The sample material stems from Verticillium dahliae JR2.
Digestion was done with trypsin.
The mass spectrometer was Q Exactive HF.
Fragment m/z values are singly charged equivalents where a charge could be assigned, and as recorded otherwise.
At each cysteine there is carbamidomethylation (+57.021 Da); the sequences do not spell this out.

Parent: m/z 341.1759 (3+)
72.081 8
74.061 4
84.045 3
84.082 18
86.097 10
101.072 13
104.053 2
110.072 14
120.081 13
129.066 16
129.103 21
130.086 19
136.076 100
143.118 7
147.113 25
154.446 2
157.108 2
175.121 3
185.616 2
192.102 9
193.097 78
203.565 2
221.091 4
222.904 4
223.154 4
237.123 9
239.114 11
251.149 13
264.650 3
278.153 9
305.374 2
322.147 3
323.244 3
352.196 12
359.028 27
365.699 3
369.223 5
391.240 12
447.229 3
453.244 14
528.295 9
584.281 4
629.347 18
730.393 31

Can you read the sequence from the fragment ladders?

A neutral mass of 1020.506 Da follows from the precursor at m/z 341.1759 with charge 3+.

y ions in order from the C-terminus, measured from water plus a proton (19.018):
y1 147.113: +128.095 = K
y2 278.153: +131.040 = M
y3 391.240: +113.087 = L/I
y4 528.295: +137.055 = H
y5 629.347: +101.052 = T
y6 730.393: +101.046 = T
From the final y ion to the whole peptide (MH+): 291.12 = maybe Q + Y; order not shown

Partial sequence: (291.12 Da)TTHLMK. Leu and Ile weigh the same, so both are written L.

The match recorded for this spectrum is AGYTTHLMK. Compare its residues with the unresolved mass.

Gap 291.12 -> AGY (291.122)
Peptide mass: 1020.506 Da (calculated).

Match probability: 99%
Fragment matches:
136.076 Imm-Y
193.097 internal GY-28
730.393 y6
147.113 y1
129.103 y1-18
130.086 y1-17
629.347 y5
84.082 Imm-K-17
129.066 b2
453.244 internal TTHL
110.072 Imm-H
101.072 a2
251.149 internal HL
391.240 y3
352.196 internal THL
239.114 internal TH
86.097 Imm-L/I
528.295 y4
278.153 y2
221.091 internal GY
74.061 y1^2
223.154 internal HL-28
264.650 y4^2
447.229 y7^2
365.699 y6^2
104.053 Imm-M